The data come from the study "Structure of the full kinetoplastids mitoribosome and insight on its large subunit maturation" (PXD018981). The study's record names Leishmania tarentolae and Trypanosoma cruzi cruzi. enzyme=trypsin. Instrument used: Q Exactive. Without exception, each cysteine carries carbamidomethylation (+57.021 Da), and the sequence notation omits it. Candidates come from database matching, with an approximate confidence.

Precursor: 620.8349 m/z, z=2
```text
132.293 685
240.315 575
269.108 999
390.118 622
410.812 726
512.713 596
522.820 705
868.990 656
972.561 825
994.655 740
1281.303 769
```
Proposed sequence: MHKDINKAQR
ID confidence: low
Assignments:
* 269.108 = b2
* 972.561 = y8